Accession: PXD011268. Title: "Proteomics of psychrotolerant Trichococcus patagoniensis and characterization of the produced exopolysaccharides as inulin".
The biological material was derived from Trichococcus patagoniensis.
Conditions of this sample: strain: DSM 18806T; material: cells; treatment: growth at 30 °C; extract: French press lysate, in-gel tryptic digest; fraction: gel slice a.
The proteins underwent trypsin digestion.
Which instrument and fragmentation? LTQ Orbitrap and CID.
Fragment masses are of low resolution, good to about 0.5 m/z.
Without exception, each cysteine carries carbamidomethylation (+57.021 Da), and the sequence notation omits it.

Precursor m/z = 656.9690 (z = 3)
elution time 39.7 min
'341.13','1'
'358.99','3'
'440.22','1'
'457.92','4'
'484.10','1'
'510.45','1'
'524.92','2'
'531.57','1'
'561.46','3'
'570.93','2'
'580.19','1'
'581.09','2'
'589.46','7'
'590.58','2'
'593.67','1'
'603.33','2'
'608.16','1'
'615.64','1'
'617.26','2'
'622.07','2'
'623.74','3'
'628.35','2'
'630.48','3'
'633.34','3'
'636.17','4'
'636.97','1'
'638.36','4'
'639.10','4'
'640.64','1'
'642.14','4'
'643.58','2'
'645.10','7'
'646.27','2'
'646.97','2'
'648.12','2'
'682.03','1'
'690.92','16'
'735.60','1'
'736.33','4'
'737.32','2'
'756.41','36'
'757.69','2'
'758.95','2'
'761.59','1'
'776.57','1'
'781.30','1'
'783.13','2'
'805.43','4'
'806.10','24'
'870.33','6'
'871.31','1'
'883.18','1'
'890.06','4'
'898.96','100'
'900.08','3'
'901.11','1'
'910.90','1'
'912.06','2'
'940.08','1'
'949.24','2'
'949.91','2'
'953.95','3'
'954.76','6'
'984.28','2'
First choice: ATGEVMAMGHTFEESMLK
Conf.: near certain, 99%
Mods: none; Elemental formula: C83H133N21O28S3; Calculated mass: 1967.8791 Da; Error: +3.1 ppm; Intensity explained: 62%; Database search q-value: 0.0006; Neutral mass: 1967.885 Da; Residues the ladder does not order: A1-T2, A7-G9, H10-F12, E13-K18
Identified fragments: 358.99 is b4; 561.46 is y9++; 642.14 is b7-H2O; 690.92 is y12++; 736.33 is y6; 737.32 is y6 isotope; 756.41 is y13++; 806.10 is y14++; 870.33 is y15++; 898.96 is y16++